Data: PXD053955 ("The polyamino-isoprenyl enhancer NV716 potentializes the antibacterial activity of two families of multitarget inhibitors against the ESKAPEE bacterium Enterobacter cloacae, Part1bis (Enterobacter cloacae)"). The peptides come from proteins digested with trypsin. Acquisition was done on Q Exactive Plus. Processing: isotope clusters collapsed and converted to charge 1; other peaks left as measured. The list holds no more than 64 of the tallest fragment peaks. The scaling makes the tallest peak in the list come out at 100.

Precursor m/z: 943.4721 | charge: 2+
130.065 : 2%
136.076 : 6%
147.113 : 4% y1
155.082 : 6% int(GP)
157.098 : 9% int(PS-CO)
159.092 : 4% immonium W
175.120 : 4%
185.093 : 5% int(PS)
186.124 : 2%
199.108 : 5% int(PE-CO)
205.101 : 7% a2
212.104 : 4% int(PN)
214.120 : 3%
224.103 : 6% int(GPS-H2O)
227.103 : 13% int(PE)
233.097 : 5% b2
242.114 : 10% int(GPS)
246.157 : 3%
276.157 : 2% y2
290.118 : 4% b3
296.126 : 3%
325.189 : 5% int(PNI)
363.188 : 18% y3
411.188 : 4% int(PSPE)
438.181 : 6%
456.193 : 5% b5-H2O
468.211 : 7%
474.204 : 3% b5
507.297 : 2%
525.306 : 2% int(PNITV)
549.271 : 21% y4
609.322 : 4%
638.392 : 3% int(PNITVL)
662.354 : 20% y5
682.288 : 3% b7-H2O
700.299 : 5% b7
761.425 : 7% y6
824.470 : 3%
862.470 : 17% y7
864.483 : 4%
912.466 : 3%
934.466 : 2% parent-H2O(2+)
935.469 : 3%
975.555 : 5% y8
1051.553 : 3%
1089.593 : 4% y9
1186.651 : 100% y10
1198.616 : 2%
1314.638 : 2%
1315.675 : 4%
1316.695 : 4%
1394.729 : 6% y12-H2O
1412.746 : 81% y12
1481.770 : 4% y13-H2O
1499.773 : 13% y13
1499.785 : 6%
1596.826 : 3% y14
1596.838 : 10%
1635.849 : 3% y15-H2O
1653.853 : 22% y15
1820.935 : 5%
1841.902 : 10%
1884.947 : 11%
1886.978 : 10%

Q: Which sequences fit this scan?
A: TMGPSPEPNITVLWSEK - high, 99%

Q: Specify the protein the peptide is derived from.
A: Formate acetyltransferase (WP5S18C02_16880, A0A6S5JQE4), residues 363 to 379; the same sequence is also encoded elsewhere (other genes: 2).

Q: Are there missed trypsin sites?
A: No missed sites.